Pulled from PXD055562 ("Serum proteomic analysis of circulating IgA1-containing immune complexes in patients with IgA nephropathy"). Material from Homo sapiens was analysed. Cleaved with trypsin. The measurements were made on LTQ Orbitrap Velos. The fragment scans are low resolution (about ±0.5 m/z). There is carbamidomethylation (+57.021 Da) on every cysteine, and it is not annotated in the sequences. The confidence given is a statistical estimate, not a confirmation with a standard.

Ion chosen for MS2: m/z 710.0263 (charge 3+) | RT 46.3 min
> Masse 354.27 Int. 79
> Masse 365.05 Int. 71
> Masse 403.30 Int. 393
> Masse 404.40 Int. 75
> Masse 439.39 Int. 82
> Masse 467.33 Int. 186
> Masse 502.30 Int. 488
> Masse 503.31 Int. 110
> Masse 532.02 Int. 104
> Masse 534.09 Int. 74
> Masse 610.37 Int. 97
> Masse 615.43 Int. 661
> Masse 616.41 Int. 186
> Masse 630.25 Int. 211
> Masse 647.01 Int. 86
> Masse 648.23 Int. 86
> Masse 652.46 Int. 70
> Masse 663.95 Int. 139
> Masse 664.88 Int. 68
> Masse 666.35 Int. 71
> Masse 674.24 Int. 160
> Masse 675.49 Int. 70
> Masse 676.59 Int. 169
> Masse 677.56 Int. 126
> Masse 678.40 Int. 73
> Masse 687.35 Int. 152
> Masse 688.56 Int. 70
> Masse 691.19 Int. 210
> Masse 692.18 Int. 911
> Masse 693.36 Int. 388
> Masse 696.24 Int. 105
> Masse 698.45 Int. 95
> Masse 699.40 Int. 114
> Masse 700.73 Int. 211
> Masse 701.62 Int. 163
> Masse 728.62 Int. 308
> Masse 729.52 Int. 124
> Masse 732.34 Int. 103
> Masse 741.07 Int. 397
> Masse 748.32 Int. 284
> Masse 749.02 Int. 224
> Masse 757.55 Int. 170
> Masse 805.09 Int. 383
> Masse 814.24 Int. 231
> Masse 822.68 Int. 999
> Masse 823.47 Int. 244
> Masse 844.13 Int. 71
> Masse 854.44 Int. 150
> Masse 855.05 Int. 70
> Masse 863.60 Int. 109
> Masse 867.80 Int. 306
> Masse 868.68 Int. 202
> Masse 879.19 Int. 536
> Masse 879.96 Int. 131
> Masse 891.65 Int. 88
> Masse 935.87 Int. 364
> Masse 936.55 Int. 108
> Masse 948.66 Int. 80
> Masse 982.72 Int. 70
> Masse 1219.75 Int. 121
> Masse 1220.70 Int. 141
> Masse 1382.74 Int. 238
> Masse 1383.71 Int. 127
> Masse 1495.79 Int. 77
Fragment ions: 403.30 = y4, 502.30 = y5, 615.43 = y6, 728.62 = y7, 365.05 = y7 2+, 891.65 = y8, 948.66 = y9, 676.59 = y12 2+, 741.07 = y13 2+, 822.68 = y14 2+, 879.19 = y15 2+, 935.87 = y16 2+, 700.73 = b11 2+, 757.55 = b12 2+, 863.60 = b14 2+, 354.27 = b3-H2O, 467.33 = b4-H2O, 630.25 = b5-H2O, 610.37 = b10-H2O 2+, 1495.79 = b12-H2O, 805.09 = b13-H2O 2+, 854.44 = b14-H2O 2+, 982.72 = b17-H2O 2+, 404.40 = y4 isotope, 503.31 = y5 isotope, 616.41 = y6 isotope, 729.52 = y7 isotope
Best candidate: EEIIYECDKGYILVGQAK
Conf.: 99%
Other contenders: none found
Theoretical neutral mass: 2127.0558 Da
Mass error: +0.6 ppm
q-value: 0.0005
From protein: C4b-binding protein alpha chain (C4BPA, P04003)
Residues: 448-465
Protein's organism: Homo sapiens